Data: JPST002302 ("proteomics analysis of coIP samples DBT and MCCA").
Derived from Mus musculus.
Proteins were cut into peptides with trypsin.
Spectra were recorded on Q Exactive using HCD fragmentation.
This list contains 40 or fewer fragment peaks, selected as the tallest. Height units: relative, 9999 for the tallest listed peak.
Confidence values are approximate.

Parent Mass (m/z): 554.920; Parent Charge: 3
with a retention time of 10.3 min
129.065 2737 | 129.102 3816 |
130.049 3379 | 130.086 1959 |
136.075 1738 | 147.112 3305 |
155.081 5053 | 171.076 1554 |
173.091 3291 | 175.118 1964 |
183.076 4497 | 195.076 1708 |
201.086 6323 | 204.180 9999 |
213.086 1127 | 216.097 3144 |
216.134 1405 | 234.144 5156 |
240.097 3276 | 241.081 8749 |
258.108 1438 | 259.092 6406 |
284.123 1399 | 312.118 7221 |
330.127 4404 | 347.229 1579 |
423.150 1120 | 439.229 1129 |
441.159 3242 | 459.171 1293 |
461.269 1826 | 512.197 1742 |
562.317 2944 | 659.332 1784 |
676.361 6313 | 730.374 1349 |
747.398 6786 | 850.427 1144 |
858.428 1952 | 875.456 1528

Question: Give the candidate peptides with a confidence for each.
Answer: Q[+0.9840]AEEAEEQANTNLSK [secure]

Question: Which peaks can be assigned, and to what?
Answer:
y1 147.112
y2 234.144
y3 347.229
y4 461.269
y5 562.317
y6 676.361
y7 747.398
y8 875.456
b2 201.086
b3 330.127
b4 459.171
y1-H2O 129.102
y1-NH3 130.086
y2-H2O 216.134
y6-NH3 659.332
y7-NH3 730.374
y8-NH3 858.428
b2-H2O 183.076
b3-H2O 312.118
b4-H2O 441.159
b5-H2O 512.197
a2 173.091
int(NT) 216.097
int(EQ-H2O) 240.097
int(EE-H2O) 241.081
int(EQ) 258.108
int(EE) 259.092

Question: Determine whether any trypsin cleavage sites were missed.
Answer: Missed cleavages: none.